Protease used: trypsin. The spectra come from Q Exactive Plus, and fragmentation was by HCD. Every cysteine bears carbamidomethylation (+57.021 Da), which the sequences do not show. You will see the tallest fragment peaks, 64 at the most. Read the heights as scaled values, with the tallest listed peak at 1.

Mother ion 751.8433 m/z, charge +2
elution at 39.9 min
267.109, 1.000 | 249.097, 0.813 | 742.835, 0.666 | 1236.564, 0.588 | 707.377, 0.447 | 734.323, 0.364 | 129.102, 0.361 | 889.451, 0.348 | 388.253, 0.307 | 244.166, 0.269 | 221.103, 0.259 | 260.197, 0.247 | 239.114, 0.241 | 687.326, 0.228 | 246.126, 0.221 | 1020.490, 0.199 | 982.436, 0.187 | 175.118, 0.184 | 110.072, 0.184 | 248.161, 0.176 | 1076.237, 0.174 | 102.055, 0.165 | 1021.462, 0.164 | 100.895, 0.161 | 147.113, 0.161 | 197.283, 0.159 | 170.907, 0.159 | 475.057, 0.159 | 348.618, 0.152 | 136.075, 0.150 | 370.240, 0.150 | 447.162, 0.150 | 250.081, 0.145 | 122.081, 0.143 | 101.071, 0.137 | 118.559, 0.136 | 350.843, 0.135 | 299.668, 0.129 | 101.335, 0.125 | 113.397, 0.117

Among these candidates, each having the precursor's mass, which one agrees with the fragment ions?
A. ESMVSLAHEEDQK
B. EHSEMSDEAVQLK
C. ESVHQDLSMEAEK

The answer is B. b and y ions matched to peaks: 2 for A, 8 for B and 2 for C.

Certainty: confident, 99%
Annotated peaks: 147.113 [y1], 260.197 [y2], 388.253 [y3], 889.451 [y8], 1020.490 [y9], 1236.564 [y11], 687.326 [y12(2+)], 267.109 [b2], 129.102 [y1-18], 249.097 [b2-18], 102.055 [a1], 239.114 [a2], 742.835 [parent-18(2+)], 101.071 [immonium Q], 110.072 [immonium H]